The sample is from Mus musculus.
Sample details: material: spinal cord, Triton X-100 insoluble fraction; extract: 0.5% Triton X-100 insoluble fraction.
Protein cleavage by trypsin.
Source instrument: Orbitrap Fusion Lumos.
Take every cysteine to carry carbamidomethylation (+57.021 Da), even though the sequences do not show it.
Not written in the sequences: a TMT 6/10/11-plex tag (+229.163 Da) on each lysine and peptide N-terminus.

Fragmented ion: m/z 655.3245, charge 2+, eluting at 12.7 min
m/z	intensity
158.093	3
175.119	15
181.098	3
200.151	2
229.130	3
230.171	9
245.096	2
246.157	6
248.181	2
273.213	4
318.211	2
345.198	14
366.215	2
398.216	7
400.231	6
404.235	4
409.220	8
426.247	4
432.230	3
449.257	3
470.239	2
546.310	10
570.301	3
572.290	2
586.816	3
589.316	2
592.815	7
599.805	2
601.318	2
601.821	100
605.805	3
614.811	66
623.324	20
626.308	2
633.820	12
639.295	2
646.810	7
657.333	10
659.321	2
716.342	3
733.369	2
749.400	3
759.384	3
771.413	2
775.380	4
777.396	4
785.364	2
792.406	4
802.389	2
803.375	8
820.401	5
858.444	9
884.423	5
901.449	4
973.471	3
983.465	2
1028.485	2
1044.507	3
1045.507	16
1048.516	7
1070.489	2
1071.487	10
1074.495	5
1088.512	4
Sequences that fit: {"DSR[+0.9840]SGSPM[+15.9949]AR": "50%", "DSR[+0.9840]SGSP[+15.9949]MAR": "15%", "other": "35%"}
Positional isomers that this scan does not fully resolve.
What each peak is (best match):
158.093	3	y1-NH3
175.119	15	y1
181.098	3	n/a
200.151	2	n/a
229.130	3	y2-NH3
230.171	9	tag ion
245.096	2	n/a
246.157	6	y2
248.181	2	n/a
273.213	4	n/a
318.211	2	n/a
345.198	14	b1
366.215	2	n/a
398.216	7	n/a
400.231	6	n/a
404.235	4	a2
409.220	8	n/a
426.247	4	y4-CH4SO
432.230	3	b2
449.257	3	n/a
470.239	2	n/a
546.310	10	n/a
570.301	3	y6-CH4SO
572.290	2	b3-NH3
586.816	3	n/a
589.316	2	b3
592.815	7	n/a
599.805	2	n/a
601.318	2	n/a
601.821	100	n/a
605.805	3	n/a
614.811	66	n/a
623.324	20	parent-CH4SO²⁺
626.308	2	n/a
633.820	12	n/a
639.295	2	n/a
646.810	7	parent-NH3²⁺
657.333	10	y7-CH4SO
659.321	2	b4-NH3
716.342	3	b5-NH3
733.369	2	b5
749.400	3	n/a
759.384	3	n/a
771.413	2	n/a
775.380	4	n/a
777.396	4	n/a
785.364	2	n/a
792.406	4	a6
802.389	2	b6-H2O
803.375	8	b6-NH3
820.401	5	b6
858.444	9	n/a
884.423	5	n/a
901.449	4	y9-CH4SO
973.471	3	n/a
983.465	2	n/a
1028.485	2	n/a
1044.507	3	n/a
1045.507	16	n/a
1048.516	7	n/a
1070.489	2	n/a
1071.487	10	n/a
1074.495	5	n/a
1088.512	4	n/a